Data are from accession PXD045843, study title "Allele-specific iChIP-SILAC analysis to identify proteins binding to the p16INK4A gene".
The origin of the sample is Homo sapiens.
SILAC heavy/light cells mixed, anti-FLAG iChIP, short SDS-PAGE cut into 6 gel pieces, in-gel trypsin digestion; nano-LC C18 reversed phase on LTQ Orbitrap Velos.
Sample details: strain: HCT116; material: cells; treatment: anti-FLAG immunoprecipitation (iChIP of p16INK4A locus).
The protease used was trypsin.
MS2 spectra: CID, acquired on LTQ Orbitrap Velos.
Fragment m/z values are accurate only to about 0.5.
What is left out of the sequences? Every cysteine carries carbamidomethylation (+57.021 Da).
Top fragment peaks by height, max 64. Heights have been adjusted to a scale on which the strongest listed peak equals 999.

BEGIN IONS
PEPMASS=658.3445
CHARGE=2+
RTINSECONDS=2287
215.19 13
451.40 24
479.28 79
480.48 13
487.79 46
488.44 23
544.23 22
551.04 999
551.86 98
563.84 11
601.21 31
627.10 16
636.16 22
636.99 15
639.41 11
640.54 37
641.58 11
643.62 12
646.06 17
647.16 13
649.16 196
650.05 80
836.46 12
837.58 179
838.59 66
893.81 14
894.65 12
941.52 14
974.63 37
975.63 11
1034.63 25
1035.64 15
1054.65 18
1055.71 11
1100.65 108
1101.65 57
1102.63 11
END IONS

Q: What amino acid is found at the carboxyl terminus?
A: That is lysine (K).

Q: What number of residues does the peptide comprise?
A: It has 11 residues.

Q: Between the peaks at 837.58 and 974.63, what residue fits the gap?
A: The step is 137.05; histidine (H) has residue mass 137.06 and matches it.

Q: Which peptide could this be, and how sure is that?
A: DLLHPSLEEEK(+6) - almost certain, 99%

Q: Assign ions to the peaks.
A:
y7+	837.58
y8+	974.63
y8++	487.79
y9++	544.23
y10++	601.21
b4+	479.28
b9+	1034.63
a4+	451.40
parent-H2O++	649.16
b4+ M+1	480.48
y7+ M+1	838.59
y8+ M+1	975.63
b9+ M+1	1035.64

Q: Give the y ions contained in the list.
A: y7, y8, y9 and y10.

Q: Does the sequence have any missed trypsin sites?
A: None were missed.

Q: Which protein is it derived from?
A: Ribosomal protein eS27-like (RPS27L, Q71UM5), residues 6 to 16.